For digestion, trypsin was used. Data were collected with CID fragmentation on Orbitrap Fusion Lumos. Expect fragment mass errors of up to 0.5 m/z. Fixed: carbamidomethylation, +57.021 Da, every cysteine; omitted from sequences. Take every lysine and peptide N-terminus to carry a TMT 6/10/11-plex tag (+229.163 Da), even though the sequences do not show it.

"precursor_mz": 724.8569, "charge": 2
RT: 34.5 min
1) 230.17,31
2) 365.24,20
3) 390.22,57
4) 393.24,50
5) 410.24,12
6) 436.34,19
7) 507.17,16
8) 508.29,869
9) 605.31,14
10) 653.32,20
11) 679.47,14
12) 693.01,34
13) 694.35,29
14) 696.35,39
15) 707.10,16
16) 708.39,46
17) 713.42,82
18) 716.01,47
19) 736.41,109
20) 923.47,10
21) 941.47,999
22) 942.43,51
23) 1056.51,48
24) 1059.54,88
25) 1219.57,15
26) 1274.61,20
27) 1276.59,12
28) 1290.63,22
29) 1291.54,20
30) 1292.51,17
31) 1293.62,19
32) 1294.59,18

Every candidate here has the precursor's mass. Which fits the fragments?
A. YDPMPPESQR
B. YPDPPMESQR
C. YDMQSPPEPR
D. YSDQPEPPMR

It's A: YDPMPPESQR. b and y ions matched: 10 for A, 6 for B, 5 for C and 3 for D.

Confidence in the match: confident, 99%
Peak identities: 365.24 is a1 | 390.22 is y3 | 393.24 is b1 | 508.29 is b2 | 605.31 is b3 | 696.35 is y6-17 | 708.39 is a4 | 713.42 is y6 | 716.01 is precursor-18^2 | 736.41 is b4 | 923.47 is y8-18 | 941.47 is y8 | 942.43 is y8 iso1 | 1056.51 is y9 | 1059.54 is b7 | 1274.61 is b9